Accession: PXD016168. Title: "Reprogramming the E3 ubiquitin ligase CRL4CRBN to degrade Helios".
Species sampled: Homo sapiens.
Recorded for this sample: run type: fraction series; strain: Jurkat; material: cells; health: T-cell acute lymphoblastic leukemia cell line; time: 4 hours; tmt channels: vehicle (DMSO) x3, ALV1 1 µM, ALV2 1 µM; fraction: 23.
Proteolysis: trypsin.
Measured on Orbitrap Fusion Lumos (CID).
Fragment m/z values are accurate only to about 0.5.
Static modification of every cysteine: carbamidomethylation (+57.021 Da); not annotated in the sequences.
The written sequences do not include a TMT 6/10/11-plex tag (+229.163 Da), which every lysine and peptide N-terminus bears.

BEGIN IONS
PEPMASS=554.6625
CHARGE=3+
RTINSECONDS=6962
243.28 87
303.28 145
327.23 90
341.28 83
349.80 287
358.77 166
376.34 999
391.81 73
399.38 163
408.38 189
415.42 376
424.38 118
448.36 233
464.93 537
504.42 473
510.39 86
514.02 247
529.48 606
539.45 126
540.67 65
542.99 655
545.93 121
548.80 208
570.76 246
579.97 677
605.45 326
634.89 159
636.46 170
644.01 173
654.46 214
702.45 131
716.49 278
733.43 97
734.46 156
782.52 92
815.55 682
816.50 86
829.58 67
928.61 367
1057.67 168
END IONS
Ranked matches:
#1 ELETILETQK	almost certain, 99%
Intensity explained: 68%
Bond coverage: 6 of 9
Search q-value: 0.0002
Precursor neutral mass: 1660.966 Da
Residues whose order the peaks leave open: E1-T4
Marked peaks: y3 2+ (303.28), y1 (376.34), b5-H2O 2+ (399.38), b5 2+ (408.38), y5-H2O 2+ (415.42), y5 2+ (424.38), b6 2+ (464.93), y2 (504.42), b7 2+ (529.48), prec-H2O 3+ (548.80), b8 2+ (579.97), y3 (605.45), b9-H2O 2+ (634.89), b4 (702.45), y4-H2O (716.49), y4 (734.46), b5 (815.55), b5 isotope (816.50), y5-H2O (829.58), b6 (928.61), b7 (1057.67)